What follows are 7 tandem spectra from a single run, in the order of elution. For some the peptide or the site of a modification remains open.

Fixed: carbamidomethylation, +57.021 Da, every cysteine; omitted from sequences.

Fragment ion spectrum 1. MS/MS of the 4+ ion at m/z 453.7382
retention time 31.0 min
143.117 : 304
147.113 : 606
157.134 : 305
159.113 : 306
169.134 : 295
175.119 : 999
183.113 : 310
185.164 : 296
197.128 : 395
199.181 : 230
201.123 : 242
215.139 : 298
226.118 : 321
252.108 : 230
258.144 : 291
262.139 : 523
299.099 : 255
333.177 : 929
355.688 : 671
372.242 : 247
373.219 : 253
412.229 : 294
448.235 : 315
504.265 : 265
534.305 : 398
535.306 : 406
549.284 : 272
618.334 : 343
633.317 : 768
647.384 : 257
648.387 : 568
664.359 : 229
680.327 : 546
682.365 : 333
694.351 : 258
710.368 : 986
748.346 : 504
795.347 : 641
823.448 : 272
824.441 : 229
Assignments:
  147.113 y1 +K
  262.139 y2 +D
  333.177 y3 +A
  633.317 y7
  748.346 y8 +N[Deamidated]
  710.368 b6
  355.688 b6++
  823.448 b7 +I
  412.229 b7++
  183.113 b2-NH3
  682.365 a6
  258.144 int(SVA)
Leading candidate: KAHLMEIQIN[Deamidated]GGSVADK
Match confidence: probable
Residues whose order the peaks leave open: K1-E6, Q8-I9, G11-V14

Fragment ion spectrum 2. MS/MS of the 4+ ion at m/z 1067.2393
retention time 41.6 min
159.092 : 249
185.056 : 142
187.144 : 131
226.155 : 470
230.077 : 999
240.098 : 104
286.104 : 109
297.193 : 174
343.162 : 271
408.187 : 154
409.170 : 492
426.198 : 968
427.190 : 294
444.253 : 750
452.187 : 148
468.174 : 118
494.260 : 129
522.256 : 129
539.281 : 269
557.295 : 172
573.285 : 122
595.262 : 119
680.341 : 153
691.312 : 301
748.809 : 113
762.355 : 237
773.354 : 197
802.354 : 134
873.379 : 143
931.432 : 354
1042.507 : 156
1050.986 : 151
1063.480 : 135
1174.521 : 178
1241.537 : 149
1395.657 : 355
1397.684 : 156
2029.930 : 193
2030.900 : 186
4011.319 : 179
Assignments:
  444.253 y4
  573.285 y5 +E
  773.354 y7 +AE
  931.432 y9 +GT
  1395.657 y27++
  230.077 b2 +DN
  343.162 b3 +L
  557.295 b5 +TL
  426.198 b4-H2O
  427.190 b4-NH3
  539.281 b5-H2O
  226.155 int(PK)
  297.193 int(PKA)
  159.092 imm W
Leading candidate: DNLTLWTSSEAEQPAAAGHADAPQQEEQKTEGTAEEPKAE at M+1
Match confidence: uncertain
Alternative assignments: DNLTLWTSSEAEQPAAAGHADAPQ[Deamidated]QEEQKTEGTAEEPKAE, outside chance

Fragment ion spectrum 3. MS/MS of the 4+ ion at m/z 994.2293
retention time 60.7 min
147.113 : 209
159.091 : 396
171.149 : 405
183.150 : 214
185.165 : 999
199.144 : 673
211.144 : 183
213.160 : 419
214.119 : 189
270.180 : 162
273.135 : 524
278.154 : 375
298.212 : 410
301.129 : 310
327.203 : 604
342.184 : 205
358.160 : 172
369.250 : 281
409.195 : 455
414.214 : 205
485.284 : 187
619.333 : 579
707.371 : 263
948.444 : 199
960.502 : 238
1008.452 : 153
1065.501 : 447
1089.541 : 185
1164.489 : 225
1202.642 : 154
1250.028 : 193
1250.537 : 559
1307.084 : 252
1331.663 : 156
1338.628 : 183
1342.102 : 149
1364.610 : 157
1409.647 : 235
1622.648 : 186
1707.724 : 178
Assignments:
  147.113 y1 +K
  278.154 y2 +M
  409.195 y3 +M
  619.333 y5 +PI
  960.502 y9
  1089.541 y10 +E
  1202.642 y11 +L
  1331.663 y12 +E
  213.160 b2 +IV
  327.203 b3 +N
  185.165 a2
  342.184 int(PIM)
  358.160 int(LDE)
  414.214 int(NWL)
  159.091 imm W
Leading candidate: IVNWLDENQQATREEYEEHQKELEGVANPIMMK at M+2
Match confidence: probable
Residues whose order the peaks leave open: I1-V2, W4-K21, G25-N28, P29-I30

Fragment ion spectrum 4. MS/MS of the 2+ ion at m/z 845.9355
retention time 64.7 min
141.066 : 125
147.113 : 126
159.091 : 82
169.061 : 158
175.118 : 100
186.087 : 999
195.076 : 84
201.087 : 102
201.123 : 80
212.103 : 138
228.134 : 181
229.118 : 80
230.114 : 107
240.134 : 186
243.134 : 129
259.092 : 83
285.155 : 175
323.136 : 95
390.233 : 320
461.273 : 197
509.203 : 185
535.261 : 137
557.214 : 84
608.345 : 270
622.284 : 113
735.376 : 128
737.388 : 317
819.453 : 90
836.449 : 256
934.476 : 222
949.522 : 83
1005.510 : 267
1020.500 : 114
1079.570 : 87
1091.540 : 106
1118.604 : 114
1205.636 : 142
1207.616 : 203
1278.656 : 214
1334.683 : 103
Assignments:
  147.113 y1 +K
  390.233 y4 +SGV
  461.273 y5 +A
  608.345 y6 +F
  737.388 y7 +E
  836.449 y8 +V
  949.522 y9 +L
  1207.616 y11 +EE
  1278.656 y12 +A
  186.087 b2 +AN
  285.155 b3 +V
  169.061 b2-NH3
  201.087 int(AE)
  201.123 int(VE-CO)
  228.134 int(VQ)
  229.118 int(VE)
  243.134 int(EL)
  259.092 int(EE)
Leading candidate: ANVQAEELVEFASGVK
Match confidence: secure
Termini: one end was not made by the enzyme | Residues whose order the peaks leave open: A1-N2, S13-V15

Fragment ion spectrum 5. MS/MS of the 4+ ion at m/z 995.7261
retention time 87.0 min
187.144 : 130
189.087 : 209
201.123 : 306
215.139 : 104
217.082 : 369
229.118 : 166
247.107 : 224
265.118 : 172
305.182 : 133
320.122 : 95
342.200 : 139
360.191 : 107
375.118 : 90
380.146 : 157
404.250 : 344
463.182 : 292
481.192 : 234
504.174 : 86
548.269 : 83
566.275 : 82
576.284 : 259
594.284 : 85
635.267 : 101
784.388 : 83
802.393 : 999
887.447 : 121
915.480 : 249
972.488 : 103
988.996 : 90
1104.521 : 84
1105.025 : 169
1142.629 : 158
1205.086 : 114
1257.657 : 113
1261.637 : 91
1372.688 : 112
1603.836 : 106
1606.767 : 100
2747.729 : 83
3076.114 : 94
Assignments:
  305.182 y3 +GTK
  404.250 y4 +V
  802.393 y8
  915.480 y9 +L
  1142.629 y11 +VK
  1257.657 y12 +D
  1372.688 y13 +D
  887.447 y17++
  1104.521 y21++
  217.082 b2 +SE
  380.146 b3 +Y
  481.192 b4 +T
  594.284 b5 +L
  784.388 y8-H2O
  463.182 b4-H2O
  189.087 a2
  187.144 int(TL-CO)
  201.123 int(IS)
  215.139 int(TL)
  229.118 int(ID)
  247.107 int(YT-H2O)
  265.118 int(YT)
  320.122 int(DGF)
  342.200 int(LID)
  1105.025 y21++ 13C
Leading candidate: SEYTLIDISDDGFLSLMTSDGDTKDDVKLPEGDVGTK at M+3
Match confidence: probable
Residues whose order the peaks leave open: S1-E2, I6-L16, M17-D20, G21-K24, V27-K28, P30-D33, G35-K37

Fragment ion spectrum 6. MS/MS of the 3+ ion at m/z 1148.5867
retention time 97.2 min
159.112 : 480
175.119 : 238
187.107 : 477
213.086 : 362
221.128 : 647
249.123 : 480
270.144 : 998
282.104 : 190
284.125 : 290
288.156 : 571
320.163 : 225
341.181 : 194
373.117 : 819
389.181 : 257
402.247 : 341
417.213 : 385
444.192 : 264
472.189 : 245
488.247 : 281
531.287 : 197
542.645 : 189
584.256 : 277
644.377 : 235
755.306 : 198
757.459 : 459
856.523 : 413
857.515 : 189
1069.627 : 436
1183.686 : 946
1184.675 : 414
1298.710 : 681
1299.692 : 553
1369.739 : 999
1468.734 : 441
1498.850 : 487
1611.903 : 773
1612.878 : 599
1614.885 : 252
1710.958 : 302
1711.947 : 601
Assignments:
  175.119 y1 +R
  402.247 y3 +NL
  531.287 y4 +E
  644.377 y5 +L
  757.459 y6 +L
  856.523 y7 +V
  1069.627 y10 +GGV
  1183.686 y11 +N
  1298.710 y12 +D
  1369.739 y13 +A
  1611.903 y15 +NK
  1710.958 y16 +V
  187.107 b2 +SV
  288.156 b3 +T
  270.144 b3-H2O
  417.213 b4-H2O
  488.247 b5-H2O
  159.112 a2
  213.086 int(PD)
  221.128 int(TF-CO)
  249.123 int(TF)
  284.125 int(APD)
  320.163 int(TFA)
  373.117 int(PDC)
  472.189 int(PDCV)
  584.256 int(PEVEE)
Leading candidate: SVTFAPDCVGPEVEEIVNKADNGGVVLLENLR at M+3
Match confidence: favoured
Alternative assignments: SVTFAPDCVGPEVEEIVN[Deamidated]KADNGGVVLLENLR at M+2, outside chance

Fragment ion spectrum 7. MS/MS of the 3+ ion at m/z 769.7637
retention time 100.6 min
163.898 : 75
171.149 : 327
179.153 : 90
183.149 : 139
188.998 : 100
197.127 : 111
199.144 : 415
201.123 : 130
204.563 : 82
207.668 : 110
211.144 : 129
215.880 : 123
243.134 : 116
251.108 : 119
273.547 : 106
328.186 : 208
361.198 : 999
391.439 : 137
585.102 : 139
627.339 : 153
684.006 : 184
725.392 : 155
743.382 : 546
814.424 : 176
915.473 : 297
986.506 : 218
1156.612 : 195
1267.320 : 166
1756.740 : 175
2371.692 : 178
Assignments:
  361.198 y2 +WR
  743.382 y6
  814.424 y7 +A
  915.473 y8 +T
  986.506 y9 +A
  1156.612 y11 +GL
  199.144 b2 +VV
  328.186 b3 +E
  627.339 b6 +LAD
  171.149 a2
  183.149 int(PI-CO)
  197.127 int(PV)
  201.123 int(IS)
  211.144 int(PI)
  243.134 int(EL)
Leading candidate: VVELADPIISLGLATAPVADWR at M+1
Match confidence: probable
Residues whose order the peaks leave open: L4-D6, P7-L11, G12-L13, P17-D20, W21-R22

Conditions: Source species: Madurella mycetomatis. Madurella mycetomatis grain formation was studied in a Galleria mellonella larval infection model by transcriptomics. Mycelia grown 7 days in iron-deplete medium, ground in liquid nitrogen, SDS lysis, FASP tryptic digest; 250 ng peptides on Dionex RSLCnano with Q Exactive, 2 h 13 min gradient, Top15 DDA; Proteome Discoverer search. Digested with trypsin. For these measurements the instrument was Q Exactive and fragmentation was done by HCD.